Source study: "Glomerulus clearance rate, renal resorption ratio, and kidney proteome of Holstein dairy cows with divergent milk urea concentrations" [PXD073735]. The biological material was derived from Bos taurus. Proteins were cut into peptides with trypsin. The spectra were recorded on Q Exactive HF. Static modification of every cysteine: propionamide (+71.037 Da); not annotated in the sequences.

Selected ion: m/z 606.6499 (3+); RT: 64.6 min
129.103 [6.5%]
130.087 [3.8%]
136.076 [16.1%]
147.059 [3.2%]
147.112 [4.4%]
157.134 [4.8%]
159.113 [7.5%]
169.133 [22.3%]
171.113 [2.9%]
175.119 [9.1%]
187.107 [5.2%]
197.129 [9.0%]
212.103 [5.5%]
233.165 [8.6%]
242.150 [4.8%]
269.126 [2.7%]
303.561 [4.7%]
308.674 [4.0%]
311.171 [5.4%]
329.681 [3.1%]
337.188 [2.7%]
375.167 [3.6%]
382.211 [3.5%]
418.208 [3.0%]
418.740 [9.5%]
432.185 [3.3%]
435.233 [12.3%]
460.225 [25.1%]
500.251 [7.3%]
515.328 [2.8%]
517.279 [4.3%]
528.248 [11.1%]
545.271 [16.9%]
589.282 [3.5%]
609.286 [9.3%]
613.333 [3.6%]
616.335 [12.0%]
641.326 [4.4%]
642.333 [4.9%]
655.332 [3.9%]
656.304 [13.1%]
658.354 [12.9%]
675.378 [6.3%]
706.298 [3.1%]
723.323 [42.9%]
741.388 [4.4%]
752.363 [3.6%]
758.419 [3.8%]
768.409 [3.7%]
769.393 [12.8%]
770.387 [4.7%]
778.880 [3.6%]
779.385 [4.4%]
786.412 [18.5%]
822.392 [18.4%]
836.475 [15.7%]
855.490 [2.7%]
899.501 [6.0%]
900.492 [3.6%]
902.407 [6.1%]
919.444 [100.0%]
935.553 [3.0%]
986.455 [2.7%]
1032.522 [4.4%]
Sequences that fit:
1) LGPNYLQIPVNCPYR, 0.99
Chemical formula: C83H128N22O22S | Monoisotopic mass: 1816.9294 Da | Precursor error: -0.9 ppm | Intensity explained: 70% | Cleavages seen: 11 of 14 | Protein match: Catalase (CAT, P00432) | Taxon: Bos taurus | Precursor neutral mass: 1816.928 Da
Fragment assignments: 175.119 y1, 435.233 y3, 609.286 y4, 723.323 y5, 822.392 y6, 919.444 y7, 460.225 y7²⁺, 1032.522 y8, 171.113 b2, 382.211 b4, 545.271 b5, 658.354 b6, 786.412 b7, 899.501 b8, 418.208 y3-NH3, 706.298 y5-NH3, 902.407 y7-NH3, 528.248 b5-NH3, 641.326 b6-NH3, 768.409 b7-H2O, 769.393 b7-NH3, 517.279 a5, 758.419 a7, 169.133 int. PV-CO, 197.129 int. PV, 212.103 int. PN, 242.150 int. LQ, 269.126 int. GPN, 311.171 int. PVN, 375.167 int. PNY, 432.185 int. GPNY, 136.076 immonium Y